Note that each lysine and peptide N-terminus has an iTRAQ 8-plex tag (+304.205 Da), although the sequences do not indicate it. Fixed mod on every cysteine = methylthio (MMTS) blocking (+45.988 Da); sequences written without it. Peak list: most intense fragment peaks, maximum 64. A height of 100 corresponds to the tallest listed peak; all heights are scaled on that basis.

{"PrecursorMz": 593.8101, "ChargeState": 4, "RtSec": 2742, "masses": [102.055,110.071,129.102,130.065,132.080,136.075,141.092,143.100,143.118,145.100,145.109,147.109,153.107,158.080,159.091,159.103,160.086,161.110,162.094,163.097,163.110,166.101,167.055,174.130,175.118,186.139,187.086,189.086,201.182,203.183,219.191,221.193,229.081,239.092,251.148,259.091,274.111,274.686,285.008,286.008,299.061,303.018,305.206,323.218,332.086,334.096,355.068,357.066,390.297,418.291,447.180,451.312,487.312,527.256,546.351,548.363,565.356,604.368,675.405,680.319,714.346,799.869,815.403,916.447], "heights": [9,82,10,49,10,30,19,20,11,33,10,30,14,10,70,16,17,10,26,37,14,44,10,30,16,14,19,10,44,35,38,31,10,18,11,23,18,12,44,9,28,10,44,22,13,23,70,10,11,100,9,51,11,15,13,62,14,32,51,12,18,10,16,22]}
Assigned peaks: y1 +K at 451.312, y3 +GG at 565.356, y4 +C at 714.346, y5 +T at 815.403, y6 +T at 916.447, y7++ +H at 527.256, y12++ at 799.869, b1 +I at 418.291, b2 +W at 604.368, b3 +A at 675.405, a1 at 390.297, imm. H at 110.071, imm. W at 159.091
Top candidate: IWAVTDN(+0.98)TLHTTCGGK - 90%
Mods: deamidation on N7
Precursor error: -0.5 ppm
Share of listed intensity explained: 30%
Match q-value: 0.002
Order not fixed by the main ion series: T5-L9

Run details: The biological material was derived from Trichinella pseudospiralis. Proteolysis was carried out with trypsin. Acquisition instrument: Q Exactive.